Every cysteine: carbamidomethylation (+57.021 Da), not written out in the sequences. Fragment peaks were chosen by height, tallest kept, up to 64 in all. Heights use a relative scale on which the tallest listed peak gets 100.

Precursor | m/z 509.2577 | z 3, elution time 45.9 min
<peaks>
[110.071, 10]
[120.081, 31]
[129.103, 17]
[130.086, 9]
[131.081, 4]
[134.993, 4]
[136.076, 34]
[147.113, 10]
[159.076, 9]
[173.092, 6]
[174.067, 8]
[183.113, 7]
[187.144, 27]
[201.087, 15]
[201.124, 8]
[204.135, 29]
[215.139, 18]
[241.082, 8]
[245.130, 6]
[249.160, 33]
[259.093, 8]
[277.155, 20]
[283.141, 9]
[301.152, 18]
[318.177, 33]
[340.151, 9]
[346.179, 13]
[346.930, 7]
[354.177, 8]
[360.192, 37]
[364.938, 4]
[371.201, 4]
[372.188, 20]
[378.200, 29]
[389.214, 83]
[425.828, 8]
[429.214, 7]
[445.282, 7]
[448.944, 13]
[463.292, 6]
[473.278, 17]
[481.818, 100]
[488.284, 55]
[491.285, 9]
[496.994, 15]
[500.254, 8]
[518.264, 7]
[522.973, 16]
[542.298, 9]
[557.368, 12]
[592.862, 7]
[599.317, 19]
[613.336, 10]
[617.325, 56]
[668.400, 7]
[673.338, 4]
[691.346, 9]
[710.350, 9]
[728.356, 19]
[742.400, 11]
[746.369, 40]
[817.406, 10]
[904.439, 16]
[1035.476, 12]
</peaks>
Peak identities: 147.11 (y1), 204.14 (y2), 318.18 (y3), 389.21 (y4), 488.28 (y5), 617.33 (y6), 746.37 (y7), 817.41 (y8), 904.44 (y9), 1035.48 (y10), 277.16 (b2), 378.20 (b3), 491.29 (b4), 129.10 (y1-H2O), 130.09 (y1-NH3), 301.15 (y3-NH3), 371.20 (y4-H2O), 372.19 (y4-NH3), 599.32 (y6-H2O), 728.36 (y7-H2O), 360.19 (b3-H2O), 473.28 (b4-H2O), 691.35 (b6-H2O), 249.16 (a2), 463.29 (a4), 131.08 (internal-SA-CO), 159.08 (internal-SA), 173.09 (internal-AE-CO), 187.14 (internal-TI-CO), 201.09 (internal-AE), 215.14 (internal-TI), 241.08 (internal-EE-H2O), 245.13 (internal-IM), 259.09 (internal-EE), 346.18 (internal-TIM), 136.08 (imm(Y))
Best hit: IYTIMSAEEVANGK 99%
Modifications: none
Chemical formula: C66H108N16O23S
Calculated monoisotopic mass: 1524.7494 Da
Precursor mass error: +1.2 ppm
Cleavages seen: 12 of 13
Protein match: CCR4-NOT transcription complex subunit 6-like (CNOT6L, Q96LI5)
Position in protein: 19-32
Organism: Homo sapiens
Residues the ladder does not order: I1-Y2

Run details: Sample species: Homo sapiens. Protease: trypsin. Fragmented using HCD.